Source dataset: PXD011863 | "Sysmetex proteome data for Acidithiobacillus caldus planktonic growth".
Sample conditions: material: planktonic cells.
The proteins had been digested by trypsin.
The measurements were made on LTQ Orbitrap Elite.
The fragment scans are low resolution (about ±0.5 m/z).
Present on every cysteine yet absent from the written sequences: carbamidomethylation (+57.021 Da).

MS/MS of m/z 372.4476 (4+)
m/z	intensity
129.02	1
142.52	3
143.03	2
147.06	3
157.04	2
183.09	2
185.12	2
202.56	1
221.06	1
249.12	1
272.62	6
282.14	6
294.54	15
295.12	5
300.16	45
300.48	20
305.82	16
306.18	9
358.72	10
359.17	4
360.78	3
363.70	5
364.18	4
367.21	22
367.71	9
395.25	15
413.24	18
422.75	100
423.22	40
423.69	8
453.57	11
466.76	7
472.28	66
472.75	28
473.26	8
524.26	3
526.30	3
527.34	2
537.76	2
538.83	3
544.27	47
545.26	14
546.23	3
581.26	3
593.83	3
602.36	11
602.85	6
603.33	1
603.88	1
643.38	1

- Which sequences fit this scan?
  {"RAGFRQQVMEHK": 0.99}

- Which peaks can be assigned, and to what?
  147.06 is y1 | 272.62 is y4++ | 294.54 is b5++ or y7-H2O+++ | 358.72 is b6++ | 395.25 is y3-H2O | 413.24 is y3 | 422.75 is b7++ | 472.28 is b8++ | 526.30 is y4-H2O | 537.76 is b9++ | 544.27 is y4 | 545.26 is y4 13C

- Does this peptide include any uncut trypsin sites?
  2, C-terminal to R1 and R5.